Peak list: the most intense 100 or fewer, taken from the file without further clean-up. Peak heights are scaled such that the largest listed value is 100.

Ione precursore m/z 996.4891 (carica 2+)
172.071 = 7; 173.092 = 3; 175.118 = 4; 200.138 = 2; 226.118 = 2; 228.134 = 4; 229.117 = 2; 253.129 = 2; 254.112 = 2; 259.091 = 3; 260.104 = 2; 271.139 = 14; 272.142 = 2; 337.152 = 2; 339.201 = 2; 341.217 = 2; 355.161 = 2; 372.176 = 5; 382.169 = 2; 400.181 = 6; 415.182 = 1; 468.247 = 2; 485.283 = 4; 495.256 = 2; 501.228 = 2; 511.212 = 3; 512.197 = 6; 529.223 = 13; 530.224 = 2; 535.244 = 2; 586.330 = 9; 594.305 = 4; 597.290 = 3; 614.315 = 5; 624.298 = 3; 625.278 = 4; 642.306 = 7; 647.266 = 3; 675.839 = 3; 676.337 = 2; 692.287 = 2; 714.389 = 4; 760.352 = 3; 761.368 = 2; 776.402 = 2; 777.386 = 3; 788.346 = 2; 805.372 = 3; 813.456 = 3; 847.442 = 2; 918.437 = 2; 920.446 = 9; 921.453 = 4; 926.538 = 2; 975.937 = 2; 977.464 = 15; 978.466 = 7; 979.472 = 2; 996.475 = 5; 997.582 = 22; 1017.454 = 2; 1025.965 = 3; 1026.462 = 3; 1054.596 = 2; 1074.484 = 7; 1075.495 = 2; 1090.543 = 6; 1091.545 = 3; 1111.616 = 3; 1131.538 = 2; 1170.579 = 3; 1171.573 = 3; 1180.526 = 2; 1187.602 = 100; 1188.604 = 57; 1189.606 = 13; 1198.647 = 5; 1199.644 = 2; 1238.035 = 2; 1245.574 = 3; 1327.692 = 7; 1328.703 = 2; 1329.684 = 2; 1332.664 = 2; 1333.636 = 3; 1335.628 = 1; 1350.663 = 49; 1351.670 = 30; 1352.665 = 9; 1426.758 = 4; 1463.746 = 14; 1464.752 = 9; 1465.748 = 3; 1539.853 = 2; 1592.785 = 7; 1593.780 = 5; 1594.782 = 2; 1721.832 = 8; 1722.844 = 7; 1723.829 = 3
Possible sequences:
- NGVEEIYPLGPLNEYER: very strong
Modifications: none; Chemical formula: C89H134N22O30; Calculated monoisotopic mass: 1990.9636 Da; Mass error: +0.0 ppm; Cleavages seen: 10 of 16; Measured neutral mass: 1990.964 Da; Order not fixed by the main ion series: N1-G2, P11-E16
Labelled peaks: 175.118 y1 | 920.446 y7 | 977.464 y8 | 1090.543 y9 | 1187.602 y10 | 594.305 y10^2 | 1350.663 y11 | 675.839 y11^2 | 1463.746 y12 | 1592.785 y13 | 1721.832 y14 | 172.071 b2 | 271.139 b3 | 400.181 b4 | 529.223 b5 | 642.306 b6 | 805.372 b7 | 1170.579 y10-NH3 | 1332.664 y11-H2O | 1333.636 y11-NH3 | 253.129 b3-H2O | 254.112 b3-NH3 | 382.169 b4-H2O | 511.212 b5-H2O | 512.197 b5-NH3 | 624.298 b6-H2O | 625.278 b6-NH3 | 788.346 b7-NH3 | 501.228 a5 | 614.315 a6 | 200.138 internal-LN-CO | 228.134 internal-LN | 229.117 internal-VE | 259.091 internal-EE | 372.176 internal-EEI | 415.182 internal-GVEE | 272.142 b3+i | 530.224 b5+i | 676.337 y11^2+i | 921.453 y7+i | 978.466 y8+i | 979.472 y8+2i | 1091.545 y9+i | 1171.573 y10-NH3+i | 1188.604 y10+i | 1189.606 y10+2i | 1351.670 y11+i | 1352.665 y11+2i | 1464.752 y12+i | 1465.748 y12+2i | 1593.780 y13+i | 1594.782 y13+2i | 1722.844 y14+i

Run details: The material is from Nicotiana benthamiana. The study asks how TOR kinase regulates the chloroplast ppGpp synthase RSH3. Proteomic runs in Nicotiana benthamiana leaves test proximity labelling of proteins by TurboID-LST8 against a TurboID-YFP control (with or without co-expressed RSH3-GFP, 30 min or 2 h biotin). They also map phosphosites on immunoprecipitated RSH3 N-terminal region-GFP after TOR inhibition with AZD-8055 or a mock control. Experimental condition: material: leaf; treatment: AZD-8055 (TOR inhibitor); dose: 10 µM. The proteins had been digested by trypsin. The measurements used Q Exactive as the mass spectrometer and HCD for fragmentation.